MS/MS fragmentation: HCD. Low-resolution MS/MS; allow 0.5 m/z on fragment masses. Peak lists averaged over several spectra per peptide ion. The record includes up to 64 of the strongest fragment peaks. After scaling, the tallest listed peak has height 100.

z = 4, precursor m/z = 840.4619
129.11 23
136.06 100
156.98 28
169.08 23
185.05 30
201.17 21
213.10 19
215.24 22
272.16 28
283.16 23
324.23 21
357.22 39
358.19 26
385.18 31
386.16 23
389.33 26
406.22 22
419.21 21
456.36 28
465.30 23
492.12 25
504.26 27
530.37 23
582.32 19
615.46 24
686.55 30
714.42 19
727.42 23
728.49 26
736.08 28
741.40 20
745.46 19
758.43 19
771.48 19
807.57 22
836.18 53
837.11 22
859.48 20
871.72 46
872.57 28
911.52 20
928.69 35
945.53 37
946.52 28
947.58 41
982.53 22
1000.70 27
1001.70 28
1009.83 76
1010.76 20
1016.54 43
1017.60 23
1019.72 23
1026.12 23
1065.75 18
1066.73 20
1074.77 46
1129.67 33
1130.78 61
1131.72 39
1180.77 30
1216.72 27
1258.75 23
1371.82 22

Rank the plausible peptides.
VGTGAPVYLAAVLEYLAAEVLELAGNAAKDNKK, 99%

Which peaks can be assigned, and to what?
ion	m/z
immonium Y	136.06
y19^2	1009.83
y21^2	1130.78
y17^2	871.72
y10	1016.54
y9	945.53
y11	1129.67
b2	156.98
y9 M+1	946.52
y14^2	736.08
b11 or y19-H2O^2	1000.70
y4	504.26
y3	389.33
y10 M+1	1017.60
b8-H2O	727.42
y12	1258.75
a2 or y1-H2O	129.11
b6-H2O or b10^2	465.30
y13	1371.82
b11-H2O	982.53
b10-H2O	911.52
b8	745.46
b7	582.32